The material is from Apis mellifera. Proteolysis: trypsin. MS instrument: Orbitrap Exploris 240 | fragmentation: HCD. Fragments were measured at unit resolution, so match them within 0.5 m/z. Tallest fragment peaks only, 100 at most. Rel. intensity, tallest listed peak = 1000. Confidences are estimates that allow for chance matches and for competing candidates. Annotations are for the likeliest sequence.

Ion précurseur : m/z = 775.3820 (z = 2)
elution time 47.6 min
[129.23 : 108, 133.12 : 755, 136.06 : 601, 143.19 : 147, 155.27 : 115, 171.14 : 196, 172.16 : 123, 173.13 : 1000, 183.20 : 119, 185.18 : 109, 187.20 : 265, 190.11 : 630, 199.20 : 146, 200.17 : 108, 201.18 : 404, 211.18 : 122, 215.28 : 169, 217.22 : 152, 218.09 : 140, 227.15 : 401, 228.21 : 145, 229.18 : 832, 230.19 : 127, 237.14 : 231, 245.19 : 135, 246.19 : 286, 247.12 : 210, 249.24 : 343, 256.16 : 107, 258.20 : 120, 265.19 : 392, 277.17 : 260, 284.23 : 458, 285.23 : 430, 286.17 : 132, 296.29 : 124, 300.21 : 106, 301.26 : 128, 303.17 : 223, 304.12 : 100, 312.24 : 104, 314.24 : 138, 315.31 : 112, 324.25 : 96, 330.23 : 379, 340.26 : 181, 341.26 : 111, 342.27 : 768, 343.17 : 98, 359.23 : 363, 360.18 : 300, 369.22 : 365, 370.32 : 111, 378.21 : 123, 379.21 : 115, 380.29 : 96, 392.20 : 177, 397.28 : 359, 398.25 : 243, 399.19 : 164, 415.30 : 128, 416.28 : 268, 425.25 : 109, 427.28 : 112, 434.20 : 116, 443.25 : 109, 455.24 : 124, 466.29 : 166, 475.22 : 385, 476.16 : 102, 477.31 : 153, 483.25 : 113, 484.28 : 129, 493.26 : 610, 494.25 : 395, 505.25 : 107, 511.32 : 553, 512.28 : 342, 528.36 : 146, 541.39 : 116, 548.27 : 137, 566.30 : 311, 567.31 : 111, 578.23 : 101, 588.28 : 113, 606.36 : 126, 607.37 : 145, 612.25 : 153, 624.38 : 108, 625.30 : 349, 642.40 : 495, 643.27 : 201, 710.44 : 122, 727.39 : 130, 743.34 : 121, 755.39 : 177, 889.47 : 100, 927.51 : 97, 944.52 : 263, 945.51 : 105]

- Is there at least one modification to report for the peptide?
  None.

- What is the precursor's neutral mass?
  1548.749 Da, found by subtracting 1.00728 from the m/z and multiplying the difference by 2.

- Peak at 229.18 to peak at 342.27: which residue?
  Subtraction gives 113.09, which matches the residue mass of leucine or isoleucine (L/I) (113.08).

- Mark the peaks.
  133.12: y1+ +N
190.11: y2+ +G
303.17: y3+ +L
434.20: y4+ +M
548.27: y5+ +N
944.52: y9+
229.18: b2+ +ID
342.27: b3+ +I
505.25: b4+ +Y
606.36: b5+ +T
889.47: b8+ +PEG
416.28: y4-H2O+
211.18: b2-H2O+
324.25: b3-H2O+
588.28: b5-H2O+
201.18: a2+
314.24: a3+
477.31: a4+
136.06: immonium Y
945.51: y9+ M+1

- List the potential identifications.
  IDIYTPEGLNMLGN 99%

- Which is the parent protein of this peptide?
  Hexamerin 70c (Hex70c, A0A8U1C2Y4), residues 353 to 366.

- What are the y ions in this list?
  y1, y2, y3, y4, y5 and y9.

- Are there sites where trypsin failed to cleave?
  None were missed.

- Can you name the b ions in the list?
  b2, b3, b4, b5 and b8.